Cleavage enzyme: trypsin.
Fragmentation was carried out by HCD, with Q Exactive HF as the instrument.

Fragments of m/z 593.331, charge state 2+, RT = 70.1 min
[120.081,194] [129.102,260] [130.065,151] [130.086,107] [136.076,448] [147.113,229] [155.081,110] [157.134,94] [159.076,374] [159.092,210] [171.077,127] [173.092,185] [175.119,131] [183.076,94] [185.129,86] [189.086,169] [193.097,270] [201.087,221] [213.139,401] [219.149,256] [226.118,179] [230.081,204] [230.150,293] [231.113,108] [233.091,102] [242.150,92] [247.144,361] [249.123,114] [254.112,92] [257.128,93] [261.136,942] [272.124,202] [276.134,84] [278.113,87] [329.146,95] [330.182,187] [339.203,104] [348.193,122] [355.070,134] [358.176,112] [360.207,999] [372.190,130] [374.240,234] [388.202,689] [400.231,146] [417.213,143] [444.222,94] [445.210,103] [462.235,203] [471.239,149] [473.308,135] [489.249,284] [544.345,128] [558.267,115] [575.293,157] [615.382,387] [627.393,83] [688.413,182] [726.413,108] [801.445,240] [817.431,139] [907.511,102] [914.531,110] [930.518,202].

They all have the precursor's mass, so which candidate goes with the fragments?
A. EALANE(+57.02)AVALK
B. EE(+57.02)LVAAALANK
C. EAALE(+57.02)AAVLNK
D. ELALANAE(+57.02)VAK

Option C.

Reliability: 90%
Peak assignments: y1-H2O (129.10); y1-NH3 (130.09); y1 (147.11); a2 (173.09); b2-H2O (183.08); b2 (201.09); b3-H2O (254.11); b3 (272.12); y3 (374.24); y4 (473.31); y5 (544.35); y6 (615.38); y7 (801.45); y8 (914.53)